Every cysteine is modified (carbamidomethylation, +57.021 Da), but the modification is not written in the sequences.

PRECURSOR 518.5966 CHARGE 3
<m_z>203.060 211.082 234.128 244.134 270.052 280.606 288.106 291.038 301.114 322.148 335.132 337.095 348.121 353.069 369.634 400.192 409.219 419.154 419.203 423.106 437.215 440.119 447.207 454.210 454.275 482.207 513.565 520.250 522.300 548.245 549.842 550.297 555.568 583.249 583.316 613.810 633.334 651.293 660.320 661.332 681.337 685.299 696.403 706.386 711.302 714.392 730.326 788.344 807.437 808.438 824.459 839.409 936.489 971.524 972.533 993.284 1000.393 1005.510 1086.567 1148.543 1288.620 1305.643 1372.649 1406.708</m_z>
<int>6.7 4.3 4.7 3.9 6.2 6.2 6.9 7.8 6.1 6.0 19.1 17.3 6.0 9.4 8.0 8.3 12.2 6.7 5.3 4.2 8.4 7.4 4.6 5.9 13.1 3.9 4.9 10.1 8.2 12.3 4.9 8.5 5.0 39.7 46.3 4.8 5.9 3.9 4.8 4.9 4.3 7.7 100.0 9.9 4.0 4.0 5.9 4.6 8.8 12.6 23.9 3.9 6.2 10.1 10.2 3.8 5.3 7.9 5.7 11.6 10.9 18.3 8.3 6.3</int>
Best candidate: FTYGNFQLEGHLK, 0.99
Molecular formula: C73H104N18O20; Error: +0.3 ppm; Intensity explained: 49%; Backbone bonds with an ion: 7 of 12; Neutral mass: 1552.768 Da; Peptide ends: one end was not made by the enzyme
Interpreted peaks: YGN internal 335.132 | LEGH internal 437.215 | y4 454.275 | b5 583.249 | y5 583.316 | y6 696.403 | b6 730.326 | y7-17 807.437 | y7 824.459 | y8 971.524 | y8 M+1 972.533 | y11-17 1288.620 | y11 1305.643 | y12 1406.708

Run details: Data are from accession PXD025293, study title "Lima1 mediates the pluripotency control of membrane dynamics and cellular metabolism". The sample was taken from Mus musculus. Conditions of this sample: treatment: proximity-dependent biotinylation of Lima1 interactors; extract: anti-biotin antibody enrichment of biotinylated peptides. Digestion: trypsin. Measured on timsTOF Pro. Peaks come from MaxQuant's processed lists, in which most multiply charged fragments are given as 1+.